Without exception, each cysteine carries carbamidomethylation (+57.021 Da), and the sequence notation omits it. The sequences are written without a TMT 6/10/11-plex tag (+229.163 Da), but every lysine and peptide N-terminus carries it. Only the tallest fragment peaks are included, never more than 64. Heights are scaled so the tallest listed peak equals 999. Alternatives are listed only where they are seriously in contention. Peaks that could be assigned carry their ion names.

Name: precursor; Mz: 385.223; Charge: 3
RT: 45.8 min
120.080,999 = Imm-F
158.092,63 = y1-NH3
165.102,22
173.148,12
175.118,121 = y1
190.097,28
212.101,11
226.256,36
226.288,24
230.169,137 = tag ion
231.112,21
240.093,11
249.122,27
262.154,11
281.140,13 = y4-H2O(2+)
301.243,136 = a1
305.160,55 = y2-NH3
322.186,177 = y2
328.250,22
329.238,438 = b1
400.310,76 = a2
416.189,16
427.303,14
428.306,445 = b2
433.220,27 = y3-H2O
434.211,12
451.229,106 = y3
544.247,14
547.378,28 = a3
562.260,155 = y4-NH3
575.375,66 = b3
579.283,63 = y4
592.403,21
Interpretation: VVFQEFR, secure, 99%
Elemental formula: C52[13C]4H85N12[15N]O13 | Observed mass: 1152.647 Da | Residues the ladder does not order: none

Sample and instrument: The material is from Homo sapiens. The sample: strain: SaOS-2; material: osteosarcoma cells; tmt mix: MST4 overexpression and empty vector control, three replicates each. Digestion protease: trypsin. Note that the data were acquired on Orbitrap Fusion with HCD fragmentation.